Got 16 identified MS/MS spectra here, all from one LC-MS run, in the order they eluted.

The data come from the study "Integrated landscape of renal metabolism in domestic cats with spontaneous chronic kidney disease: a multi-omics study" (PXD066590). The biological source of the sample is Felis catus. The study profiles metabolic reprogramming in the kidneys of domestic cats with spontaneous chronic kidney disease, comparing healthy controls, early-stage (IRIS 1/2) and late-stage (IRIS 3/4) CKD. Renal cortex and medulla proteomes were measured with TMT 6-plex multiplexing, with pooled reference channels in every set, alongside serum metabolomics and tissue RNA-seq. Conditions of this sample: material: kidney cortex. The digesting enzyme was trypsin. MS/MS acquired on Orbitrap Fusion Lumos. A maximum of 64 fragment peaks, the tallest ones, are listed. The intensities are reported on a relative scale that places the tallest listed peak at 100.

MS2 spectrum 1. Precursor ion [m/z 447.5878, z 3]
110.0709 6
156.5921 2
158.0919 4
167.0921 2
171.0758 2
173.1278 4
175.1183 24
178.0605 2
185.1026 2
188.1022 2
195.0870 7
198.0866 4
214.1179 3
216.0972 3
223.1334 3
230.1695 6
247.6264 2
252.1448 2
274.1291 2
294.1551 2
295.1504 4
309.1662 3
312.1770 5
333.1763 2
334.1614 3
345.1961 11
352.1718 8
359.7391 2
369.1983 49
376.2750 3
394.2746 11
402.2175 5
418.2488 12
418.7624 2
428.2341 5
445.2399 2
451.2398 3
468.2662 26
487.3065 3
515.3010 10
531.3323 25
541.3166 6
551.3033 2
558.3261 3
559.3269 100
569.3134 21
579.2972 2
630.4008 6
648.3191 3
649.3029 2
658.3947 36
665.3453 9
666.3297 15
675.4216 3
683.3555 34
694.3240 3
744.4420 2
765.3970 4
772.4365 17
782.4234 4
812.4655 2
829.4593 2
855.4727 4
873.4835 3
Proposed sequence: (tmt)-DTLVNTVGHR [secure]
Neutral mass: 1339.742 Da
Labelled peaks:
ion	m/z
immonium H	110.0709
y2^2+	156.5921
y1-NH3	158.0919
internal GH-CO	167.0921
y1	175.1183
y3^2+	185.1026
internal NT-CO	188.1022
internal GH	195.0870
internal NT-H2O	198.0866
internal VN	214.1179
internal NT	216.0972
intact tag	230.1695
internal VGH	294.1551
y2-NH3	295.1504
y2	312.1770
y6-H2O^2+	333.1763
b1	345.1961
y3-NH3	352.1718
y3	369.1983
a2	418.2488
b2-H2O	428.2341
y4-NH3	451.2398
y4	468.2662
a3	531.3323
b3-H2O	541.3166
y5-H2O	551.3033
b3	559.3269
y5	569.3134
a4	630.4008
b4	658.3947
y6-H2O	665.3453
y6-NH3	666.3297
y6	683.3555
a5	744.4420
y7-NH3	765.3970
b5	772.4365
y7	782.4234
b6-H2O	855.4727
b6	873.4835

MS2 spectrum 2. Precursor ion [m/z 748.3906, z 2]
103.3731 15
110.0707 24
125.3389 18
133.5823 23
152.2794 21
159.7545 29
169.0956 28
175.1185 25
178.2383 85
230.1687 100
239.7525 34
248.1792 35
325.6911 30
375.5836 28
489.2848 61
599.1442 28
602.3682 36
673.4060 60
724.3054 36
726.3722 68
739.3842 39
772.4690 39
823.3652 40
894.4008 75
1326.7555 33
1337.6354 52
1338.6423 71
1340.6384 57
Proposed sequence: (tmt)-ATSIAVTGSGSC(cam)R [probable]
Neutral mass: 1494.767 Da
Labelled peaks:
ion	m/z
y1	175.1185
intact tag	230.1687
b3	489.2848
b4	602.3682
b5	673.4060
y7	724.3054
p-H2O^2+	739.3842
b6	772.4690
y8	823.3652
y9	894.4008

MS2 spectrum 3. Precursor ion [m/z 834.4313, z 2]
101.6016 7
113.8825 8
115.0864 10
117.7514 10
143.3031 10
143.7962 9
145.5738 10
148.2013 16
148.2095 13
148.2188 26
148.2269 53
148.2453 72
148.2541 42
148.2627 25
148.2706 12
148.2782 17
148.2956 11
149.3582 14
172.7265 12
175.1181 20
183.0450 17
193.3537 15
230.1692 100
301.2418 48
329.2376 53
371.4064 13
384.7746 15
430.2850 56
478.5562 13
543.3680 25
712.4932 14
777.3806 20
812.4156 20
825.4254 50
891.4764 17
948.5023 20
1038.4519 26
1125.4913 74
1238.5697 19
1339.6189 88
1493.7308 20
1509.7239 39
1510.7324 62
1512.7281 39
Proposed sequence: (tmt)-VTISC(cam)TGSSSNIGR [secure]
Neutral mass: 1666.848 Da
Labelled peaks:
ion	m/z
y1	175.1181
intact tag	230.1692
a1	301.2418
b1	329.2376
b2	430.2850
b3	543.3680
y8	777.3806
p-H2O^2+	825.4254
b6	891.4764
b7	948.5023
y10	1038.4519
y11	1125.4913
y12	1238.5697
y13	1339.6189
b13	1493.7308

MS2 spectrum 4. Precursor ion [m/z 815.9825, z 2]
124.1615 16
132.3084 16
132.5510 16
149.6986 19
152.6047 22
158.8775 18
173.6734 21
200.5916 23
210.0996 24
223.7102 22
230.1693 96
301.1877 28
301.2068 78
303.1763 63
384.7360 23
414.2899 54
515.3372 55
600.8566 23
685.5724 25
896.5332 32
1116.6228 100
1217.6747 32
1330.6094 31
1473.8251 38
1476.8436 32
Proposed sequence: (tmt)-ALTPVGQHLNPVR [probable]
Neutral mass: 1629.950 Da
Labelled peaks:
ion	m/z
intact tag	230.1693
b1	301.2068
b2	414.2899
b3	515.3372
b7	896.5332
y10	1116.6228
y11	1217.6747

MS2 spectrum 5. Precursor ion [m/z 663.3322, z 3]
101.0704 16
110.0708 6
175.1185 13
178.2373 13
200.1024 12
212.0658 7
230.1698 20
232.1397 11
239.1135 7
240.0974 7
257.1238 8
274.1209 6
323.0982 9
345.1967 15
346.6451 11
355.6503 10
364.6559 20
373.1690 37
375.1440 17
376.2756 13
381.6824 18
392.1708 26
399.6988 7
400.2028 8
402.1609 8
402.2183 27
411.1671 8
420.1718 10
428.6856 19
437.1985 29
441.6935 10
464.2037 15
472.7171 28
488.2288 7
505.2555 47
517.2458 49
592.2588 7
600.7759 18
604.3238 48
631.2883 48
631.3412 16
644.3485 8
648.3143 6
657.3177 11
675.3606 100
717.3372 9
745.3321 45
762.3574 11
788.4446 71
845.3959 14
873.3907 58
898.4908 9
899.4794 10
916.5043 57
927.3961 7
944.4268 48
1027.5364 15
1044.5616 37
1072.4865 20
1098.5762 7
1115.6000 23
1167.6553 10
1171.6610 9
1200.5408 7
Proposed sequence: (tmt)-DGDNNQAQQLAVLC(cam)GR [secure]
Neutral mass: 1986.975 Da
Labelled peaks:
ion	m/z
immonium Q	101.0704
y1	175.1185
internal QA	200.1024
intact tag	230.1698
y2	232.1397
internal QQ	257.1238
internal LC(cam)	274.1209
b1	345.1967
y3-NH3	375.1440
y3	392.1708
b2	402.2183
y4-NH3	488.2288
y4	505.2555
b3	517.2458
y5	604.3238
b4	631.2883
y6	675.3606
a5	717.3372
b5	745.3321
y7	788.4446
a6	845.3959
b6	873.3907
y8-NH3	899.4794
y8	916.5043
b7-NH3	927.3961
b7	944.4268
y9-NH3	1027.5364
y9	1044.5616
b8	1072.4865
y10-NH3	1098.5762
y10	1115.6000
b9	1200.5408

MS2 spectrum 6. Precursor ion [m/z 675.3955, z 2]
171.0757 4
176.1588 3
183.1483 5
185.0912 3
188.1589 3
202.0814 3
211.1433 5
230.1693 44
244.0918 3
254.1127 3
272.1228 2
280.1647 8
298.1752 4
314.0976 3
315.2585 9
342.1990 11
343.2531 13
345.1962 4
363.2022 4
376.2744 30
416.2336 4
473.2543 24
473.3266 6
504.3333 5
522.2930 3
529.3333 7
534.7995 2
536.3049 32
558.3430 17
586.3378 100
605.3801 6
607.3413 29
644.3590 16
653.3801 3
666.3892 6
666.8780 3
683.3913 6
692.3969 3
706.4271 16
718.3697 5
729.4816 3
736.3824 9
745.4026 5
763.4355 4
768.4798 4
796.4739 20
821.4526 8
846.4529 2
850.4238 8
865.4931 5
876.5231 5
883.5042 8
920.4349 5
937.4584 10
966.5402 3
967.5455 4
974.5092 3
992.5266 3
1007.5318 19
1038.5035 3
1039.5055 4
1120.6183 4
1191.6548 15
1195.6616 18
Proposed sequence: (tmt)-IWDTTQK(tmt) [secure]
Neutral mass: 1348.776 Da
Labelled peaks:
ion	m/z
intact tag	230.1693
a1	315.2585
b1	343.2531
y1	376.2744
y2	504.3333
b2	529.3333
y3	605.3801
b3	644.3590
p-H2O^2+	666.3892
p-NH3^2+	666.8780
y4	706.4271
b4	745.4026
y5	821.4526
b5	846.4529
b6	974.5092
y6	1007.5318

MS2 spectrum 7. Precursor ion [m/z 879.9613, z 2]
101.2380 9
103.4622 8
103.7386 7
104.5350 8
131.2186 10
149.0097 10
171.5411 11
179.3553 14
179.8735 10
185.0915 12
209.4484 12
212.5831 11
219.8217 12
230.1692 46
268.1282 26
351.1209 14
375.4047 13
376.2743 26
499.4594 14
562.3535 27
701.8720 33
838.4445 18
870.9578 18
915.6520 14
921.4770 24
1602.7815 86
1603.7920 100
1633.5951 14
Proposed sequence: (ac)-AATAPLRDC(cam)QAWK(tmt) [probable]
Neutral mass: 1757.908 Da
Labelled peaks:
ion	m/z
b2	185.0915
intact tag	230.1692
b3-H2O	268.1282
y1	376.2743
y2	562.3535
y9^2+	701.8720
b8	838.4445
p-H2O^2+	870.9578
y5	921.4770

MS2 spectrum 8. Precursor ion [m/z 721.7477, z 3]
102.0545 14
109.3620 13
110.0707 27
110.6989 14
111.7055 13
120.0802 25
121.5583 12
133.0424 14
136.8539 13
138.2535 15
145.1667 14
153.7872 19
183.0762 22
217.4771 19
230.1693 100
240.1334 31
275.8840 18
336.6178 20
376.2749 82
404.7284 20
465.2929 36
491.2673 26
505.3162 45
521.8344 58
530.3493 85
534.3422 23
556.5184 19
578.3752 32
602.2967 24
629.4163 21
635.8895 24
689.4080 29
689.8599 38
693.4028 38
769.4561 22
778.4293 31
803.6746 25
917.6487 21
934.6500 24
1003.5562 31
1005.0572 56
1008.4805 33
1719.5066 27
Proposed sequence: (tmt)-K(tmt)APSSLIDDC(cam)IEK(tmt) [secure]
Neutral mass: 2162.221 Da
Labelled peaks:
ion	m/z
immonium E	102.0545
immonium C(cam)	133.0424
intact tag	230.1693
y1	376.2749
b5^2+	465.2929
y2	505.3162
b6^2+	521.8344
b7^2+	578.3752
b8^2+	635.8895
b9^2+	693.4028
y4	778.4293
y6	1008.4805

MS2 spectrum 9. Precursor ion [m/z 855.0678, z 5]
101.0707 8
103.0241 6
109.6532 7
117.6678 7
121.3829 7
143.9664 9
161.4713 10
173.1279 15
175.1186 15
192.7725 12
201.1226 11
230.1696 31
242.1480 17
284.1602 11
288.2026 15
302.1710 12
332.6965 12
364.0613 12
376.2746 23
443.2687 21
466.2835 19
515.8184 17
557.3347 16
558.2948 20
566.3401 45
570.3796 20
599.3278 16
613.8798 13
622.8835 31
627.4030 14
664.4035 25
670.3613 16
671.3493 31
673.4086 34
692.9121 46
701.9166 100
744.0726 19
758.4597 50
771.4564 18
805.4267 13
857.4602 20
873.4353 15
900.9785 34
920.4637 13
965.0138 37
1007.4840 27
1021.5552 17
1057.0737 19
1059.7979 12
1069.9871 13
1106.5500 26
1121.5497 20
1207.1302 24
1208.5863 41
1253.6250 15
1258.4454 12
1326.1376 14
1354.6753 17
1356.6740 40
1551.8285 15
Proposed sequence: (tmt)-K(tmt)ATDGVTLTGINQTGDQALQSK(tmt)PSSDLSVPSNPTR [probable]
Neutral mass: 4270.303 Da
Labelled peaks:
ion	m/z
immonium Q	101.0707
internal VT-CO	173.1279
y1	175.1186
internal VT	201.1226
intact tag	230.1696
internal LQ	242.1480
internal SVP	284.1602
b5^2+	466.2835
b6^2+	515.8184
b7-H2O^2+	557.3347
b7^2+	566.3401
b8-H2O^2+	613.8798
b8^2+	622.8835
b9-H2O^2+	664.4035
y6	671.3493
b9^2+	673.4086
b10-H2O^2+	692.9121
b10^2+	701.9166
b11^2+	758.4597
y15^2+	900.9785
y16^2+	965.0138
y17^2+	1021.5552
y18^2+	1057.0737
y21^2+	1207.1302
y13	1356.6740

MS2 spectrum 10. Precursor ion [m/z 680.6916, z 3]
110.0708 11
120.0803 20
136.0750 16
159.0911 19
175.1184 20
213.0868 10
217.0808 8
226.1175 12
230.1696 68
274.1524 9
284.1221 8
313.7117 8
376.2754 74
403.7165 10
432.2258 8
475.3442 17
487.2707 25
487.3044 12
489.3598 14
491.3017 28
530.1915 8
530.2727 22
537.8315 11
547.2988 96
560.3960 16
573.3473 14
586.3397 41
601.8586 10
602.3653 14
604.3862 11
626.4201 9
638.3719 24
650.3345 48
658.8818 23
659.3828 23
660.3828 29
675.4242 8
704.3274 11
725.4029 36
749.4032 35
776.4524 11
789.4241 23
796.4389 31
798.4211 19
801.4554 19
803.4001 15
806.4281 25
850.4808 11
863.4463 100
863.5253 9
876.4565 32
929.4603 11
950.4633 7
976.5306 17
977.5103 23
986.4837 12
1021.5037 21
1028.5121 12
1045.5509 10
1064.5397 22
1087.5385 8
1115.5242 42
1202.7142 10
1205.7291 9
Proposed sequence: (tmt)-QEYVGGLSTSEIPQFR [secure]
Neutral mass: 2039.053 Da
Labelled peaks:
ion	m/z
immonium F	120.0803
immonium Y	136.0750
y1	175.1184
internal SE	217.0808
internal PQ	226.1175
intact tag	230.1696
y4^2+	274.1524
b2	487.2707
y4-NH3	530.2727
y4	547.2988
b3	650.3345
y5	660.3828
b4	749.4032
y6	789.4241
b5	806.4281
b6	863.4463
y7	876.4565
b7	976.5306
y8	977.5103
b8-H2O	1045.5509
y9	1064.5397

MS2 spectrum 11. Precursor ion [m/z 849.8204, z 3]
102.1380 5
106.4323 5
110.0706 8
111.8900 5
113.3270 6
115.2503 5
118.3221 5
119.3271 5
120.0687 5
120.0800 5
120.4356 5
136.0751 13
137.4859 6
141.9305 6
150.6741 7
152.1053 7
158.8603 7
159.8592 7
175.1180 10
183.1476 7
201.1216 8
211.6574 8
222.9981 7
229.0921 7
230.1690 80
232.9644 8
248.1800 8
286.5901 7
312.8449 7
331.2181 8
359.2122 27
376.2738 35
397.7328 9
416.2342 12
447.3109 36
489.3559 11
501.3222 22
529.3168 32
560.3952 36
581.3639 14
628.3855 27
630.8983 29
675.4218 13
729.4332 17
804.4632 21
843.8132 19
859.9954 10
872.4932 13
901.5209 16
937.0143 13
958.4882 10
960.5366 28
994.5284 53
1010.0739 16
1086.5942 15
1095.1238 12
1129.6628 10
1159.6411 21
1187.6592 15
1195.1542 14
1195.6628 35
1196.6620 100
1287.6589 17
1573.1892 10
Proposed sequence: (tmt)-EGIVTTAEQEVK(tmt)EDIAK(tmt) [secure]
Neutral mass: 2546.439 Da
Labelled peaks:
ion	m/z
internal VT	201.1216
intact tag	230.1690
a1	331.2181
b1	359.2122
y1	376.2738
b2	416.2342
y2	447.3109
a3	501.3222
b3	529.3168
y3	560.3952
y6^2+	581.3639
b4	628.3855
y7^2+	630.8983
y4	675.4218
b5	729.4332
y5	804.4632
p-H2O^3+	843.8132
b12^2+	872.4932
b7	901.5209
b13^2+	937.0143
y13^2+	960.5366
b14^2+	994.5284
y14^2+	1010.0739
b16^2+	1086.5942
y16^2+	1095.1238
b10	1287.6589

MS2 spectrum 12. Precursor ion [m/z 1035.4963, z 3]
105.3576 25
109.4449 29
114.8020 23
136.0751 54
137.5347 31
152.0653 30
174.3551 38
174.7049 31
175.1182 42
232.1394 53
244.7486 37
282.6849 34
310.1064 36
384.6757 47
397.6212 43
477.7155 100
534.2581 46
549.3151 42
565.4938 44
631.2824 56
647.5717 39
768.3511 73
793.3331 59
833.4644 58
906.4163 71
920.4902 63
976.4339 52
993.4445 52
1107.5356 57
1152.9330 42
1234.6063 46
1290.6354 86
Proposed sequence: (tmt)-C(cam)DNSSLSLQMGYTQGANQSGQVFGLGR [probable]
Neutral mass: 3103.467 Da
Labelled peaks:
ion	m/z
immonium Y	136.0751
y1	175.1182
y2	232.1394
y5	549.3151
b5	793.3331
y8	833.4644
b6	906.4163
y9	920.4902
b7-NH3	976.4339
b7	993.4445
b9	1234.6063
y13	1290.6354

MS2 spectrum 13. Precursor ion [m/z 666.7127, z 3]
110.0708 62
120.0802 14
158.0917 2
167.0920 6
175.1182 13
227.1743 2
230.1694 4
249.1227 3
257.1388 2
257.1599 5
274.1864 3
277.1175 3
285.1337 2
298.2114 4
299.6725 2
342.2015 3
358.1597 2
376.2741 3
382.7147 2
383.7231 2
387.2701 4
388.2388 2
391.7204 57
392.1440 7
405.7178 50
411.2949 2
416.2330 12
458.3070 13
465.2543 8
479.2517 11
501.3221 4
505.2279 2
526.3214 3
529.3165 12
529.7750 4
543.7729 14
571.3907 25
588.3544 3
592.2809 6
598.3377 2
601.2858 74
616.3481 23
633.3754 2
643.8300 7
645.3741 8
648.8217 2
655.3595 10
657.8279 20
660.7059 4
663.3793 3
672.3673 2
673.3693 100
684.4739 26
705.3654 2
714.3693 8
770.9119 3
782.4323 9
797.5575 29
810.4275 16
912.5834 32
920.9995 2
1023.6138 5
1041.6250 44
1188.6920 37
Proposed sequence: (tmt)-GELSGHFEDLLLAIVR [secure]
Neutral mass: 1997.116 Da
Labelled peaks:
ion	m/z
immonium H	110.0708
immonium F	120.0802
y1-NH3	158.0917
y1	175.1182
internal LL	227.1743
intact tag	230.1694
internal FE-CO	249.1227
internal HF-CO	257.1388
y2-NH3	257.1599
y2	274.1864
internal FE	277.1175
internal HF	285.1337
internal LLA	298.2114
internal DLL	342.2015
internal EDL	358.1597
y3	387.2701
a2	388.2388
internal FED	392.1440
b6^2+	405.7178
internal LLLA	411.2949
b2	416.2330
y4	458.3070
b7^2+	479.2517
a3	501.3221
internal FEDL	505.2279
b3	529.3165
b8^2+	543.7729
y5	571.3907
a4	588.3544
b9-H2O^2+	592.2809
b4-H2O	598.3377
b9^2+	601.2858
b4	616.3481
a5	645.3741
b10-H2O^2+	648.8217
b5-H2O	655.3595
b10^2+	657.8279
p-H2O^3+	660.7059
y11^2+	663.3793
b5	673.3693
y6	684.4739
b11-H2O^2+	705.3654
b11^2+	714.3693
b12^2+	770.9119
a6	782.4323
y7	797.5575
b6	810.4275
y8	912.5834
y9-H2O	1023.6138
y9	1041.6250
y10	1188.6920

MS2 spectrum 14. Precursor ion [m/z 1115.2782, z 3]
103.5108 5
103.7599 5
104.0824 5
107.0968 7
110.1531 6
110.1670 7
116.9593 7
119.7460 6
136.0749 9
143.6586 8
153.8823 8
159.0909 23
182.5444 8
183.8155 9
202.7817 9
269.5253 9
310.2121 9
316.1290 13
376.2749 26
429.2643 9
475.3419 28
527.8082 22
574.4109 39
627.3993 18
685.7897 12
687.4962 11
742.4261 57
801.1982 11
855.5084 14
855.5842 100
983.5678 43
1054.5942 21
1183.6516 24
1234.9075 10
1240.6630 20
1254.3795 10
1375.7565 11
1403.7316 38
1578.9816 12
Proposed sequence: (tmt)-AQVVDLQAEGYWEELLDTAQPAIVVK(tmt) [secure]
Neutral mass: 3342.813 Da
Labelled peaks:
ion	m/z
immonium Y	136.0749
immonium W	159.0909
internal WE	316.1290
y1	376.2749
b2	429.2643
y2	475.3419
y3	574.4109
b4	627.3993
y4	687.4962
b5	742.4261
b6	855.5084
y6	855.5842
b7	983.5678
b9	1183.6516
b10	1240.6630
b11	1403.7316

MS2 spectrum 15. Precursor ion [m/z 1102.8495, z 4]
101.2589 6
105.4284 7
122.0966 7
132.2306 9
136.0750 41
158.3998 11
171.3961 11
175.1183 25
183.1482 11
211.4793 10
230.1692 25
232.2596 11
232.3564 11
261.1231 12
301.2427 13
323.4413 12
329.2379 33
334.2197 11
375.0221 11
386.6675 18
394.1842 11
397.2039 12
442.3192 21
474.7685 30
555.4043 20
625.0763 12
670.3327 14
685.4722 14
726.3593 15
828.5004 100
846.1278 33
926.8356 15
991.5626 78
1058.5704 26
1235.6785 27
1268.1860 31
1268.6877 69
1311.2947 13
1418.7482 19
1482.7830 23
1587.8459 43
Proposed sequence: (tmt)-VILGTDYPFPLGELEPGK(tmt)LIESIEEFDAETK(tmt)DR [probable]
Neutral mass: 4407.369 Da
Labelled peaks:
ion	m/z
immonium Y	136.0750
y1	175.1183
intact tag	230.1692
internal YP	261.1231
a1	301.2427
b1	329.2379
internal PLGE	397.2039
b2	442.3192
y6^2+	474.7685
b3	555.4043
y9^2+	670.3327
b6	828.5004
b7	991.5626
y24^3+	1058.5704
b9	1235.6785
y18^2+	1268.1860
y18^2+ M+1	1268.6877

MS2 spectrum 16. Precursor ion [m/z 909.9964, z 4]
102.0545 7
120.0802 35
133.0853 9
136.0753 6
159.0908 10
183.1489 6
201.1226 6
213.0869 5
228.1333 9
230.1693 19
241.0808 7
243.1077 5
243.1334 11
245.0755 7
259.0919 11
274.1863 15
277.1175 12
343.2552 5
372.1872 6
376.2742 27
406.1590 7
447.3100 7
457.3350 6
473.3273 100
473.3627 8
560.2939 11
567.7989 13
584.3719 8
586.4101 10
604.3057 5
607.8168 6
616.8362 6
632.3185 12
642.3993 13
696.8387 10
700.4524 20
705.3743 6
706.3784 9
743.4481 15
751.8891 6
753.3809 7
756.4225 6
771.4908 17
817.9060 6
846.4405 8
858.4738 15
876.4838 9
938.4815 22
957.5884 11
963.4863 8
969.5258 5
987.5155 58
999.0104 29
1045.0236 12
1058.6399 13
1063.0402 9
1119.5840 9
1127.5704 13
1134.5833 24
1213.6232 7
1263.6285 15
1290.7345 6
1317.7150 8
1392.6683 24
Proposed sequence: (tmt)-IEGLTDEFEELEFLSTINVGLTSVANLPK(tmt) [secure]
Neutral mass: 3635.956 Da
Labelled peaks:
ion	m/z
immonium E	102.0545
immonium F	120.0802
internal LS	201.1226
internal IN	228.1333
intact tag	230.1693
internal EE-H2O	241.0808
internal EL	243.1334
internal DE	245.0755
internal EE	259.0919
internal EF	277.1175
b1	343.2552
internal SVAN	372.1872
y1	376.2742
internal EFE	406.1590
y2	473.3273
y3	586.4101
b4	642.3993
y4	700.4524
b5	743.4481
y5	771.4908
b6	858.4738
y7	957.5884
b7	987.5155
y8	1058.6399
b8	1134.5833
b9	1263.6285
b10	1392.6683